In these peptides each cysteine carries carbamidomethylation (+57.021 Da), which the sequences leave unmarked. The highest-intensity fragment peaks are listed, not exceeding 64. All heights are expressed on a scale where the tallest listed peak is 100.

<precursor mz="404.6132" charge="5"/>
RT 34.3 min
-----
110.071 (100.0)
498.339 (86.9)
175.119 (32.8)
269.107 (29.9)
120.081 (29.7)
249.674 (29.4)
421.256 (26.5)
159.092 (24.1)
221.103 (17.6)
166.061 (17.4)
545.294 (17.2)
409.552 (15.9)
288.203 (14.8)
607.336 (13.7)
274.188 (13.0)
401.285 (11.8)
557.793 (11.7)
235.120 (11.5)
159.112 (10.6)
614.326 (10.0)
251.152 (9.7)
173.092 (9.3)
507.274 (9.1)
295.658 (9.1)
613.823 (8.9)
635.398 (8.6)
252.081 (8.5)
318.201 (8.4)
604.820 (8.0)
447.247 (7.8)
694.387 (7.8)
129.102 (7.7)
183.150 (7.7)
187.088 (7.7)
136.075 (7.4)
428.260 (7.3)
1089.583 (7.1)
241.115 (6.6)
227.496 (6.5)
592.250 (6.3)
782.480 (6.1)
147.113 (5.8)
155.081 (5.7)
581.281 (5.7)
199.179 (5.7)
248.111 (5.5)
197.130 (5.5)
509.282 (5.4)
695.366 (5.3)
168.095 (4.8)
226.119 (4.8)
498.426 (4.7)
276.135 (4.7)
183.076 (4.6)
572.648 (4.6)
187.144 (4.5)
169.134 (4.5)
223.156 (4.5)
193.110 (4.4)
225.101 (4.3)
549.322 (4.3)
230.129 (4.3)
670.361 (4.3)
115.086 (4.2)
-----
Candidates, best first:
- MHPQSVLHSGYFHPLLR (99%)
Modifications: none
Formula: C93H139N27O22S
Calculated mass: 2018.0309 Da
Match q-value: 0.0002
Protein: Delta-aminolevulinic acid dehydratase (ALAD, Q58DK5)
Position in protein: 1-17
Organism: Bos taurus
What each peak is:
-----
110.071 (100.0) [imm H]
498.339 (86.9) [y4]
175.119 (32.8) [y1]
269.107 (29.9) [b2]
120.081 (29.7) [imm F]
249.674 (29.4) [y4^2]
421.256 (26.5) [unknown]
159.092 (24.1) [unknown]
221.103 (17.6) [unknown]
166.061 (17.4) [unknown]
545.294 (17.2) [y9^2]
409.552 (15.9) [y10^3]
288.203 (14.8) [y2]
607.336 (13.7) [unknown]
274.188 (13.0) [unknown]
401.285 (11.8) [y3]
557.793 (11.7) [unknown]
235.120 (11.5) [internal-HP]
159.112 (10.6) [unknown]
614.326 (10.0) [y10^2 iso1]
251.152 (9.7) [internal-LH]
173.092 (9.3) [unknown]
507.274 (9.1) [unknown]
295.658 (9.1) [unknown]
613.823 (8.9) [y10^2]
635.398 (8.6) [y5]
252.081 (8.5) [unknown]
318.201 (8.4) [y5^2]
604.820 (8.0) [y10-18^2]
447.247 (7.8) [y11^3]
694.387 (7.8) [unknown]
129.102 (7.7) [unknown]
183.150 (7.7) [unknown]
187.088 (7.7) [unknown]
136.075 (7.4) [imm Y]
428.260 (7.3) [unknown]
1089.583 (7.1) [y9]
241.115 (6.6) [a2]
227.496 (6.5) [unknown]
592.250 (6.3) [unknown]
782.480 (6.1) [unknown]
147.113 (5.8) [unknown]
155.081 (5.7) [unknown]
581.281 (5.7) [unknown]
199.179 (5.7) [unknown]
248.111 (5.5) [unknown]
197.130 (5.5) [unknown]
509.282 (5.4) [y13^3]
695.366 (5.3) [unknown]
168.095 (4.8) [unknown]
226.119 (4.8) [internal-PQ]
498.426 (4.7) [unknown]
276.135 (4.7) [unknown]
183.076 (4.6) [unknown]
572.648 (4.6) [unknown]
187.144 (4.5) [unknown]
169.134 (4.5) [unknown]
223.156 (4.5) [internal-LH-28]
193.110 (4.4) [unknown]
225.101 (4.3) [unknown]
549.322 (4.3) [unknown]
230.129 (4.3) [unknown]
670.361 (4.3) [y11^2]
115.086 (4.2) [unknown]
-----

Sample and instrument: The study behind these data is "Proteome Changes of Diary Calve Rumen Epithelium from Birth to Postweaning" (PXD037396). Species of origin: Bos taurus. Conditions of this sample: strain: Holstein; material: rumen epithelium. The sample was digested using trypsin. Acquired on Q Exactive HF with HCD.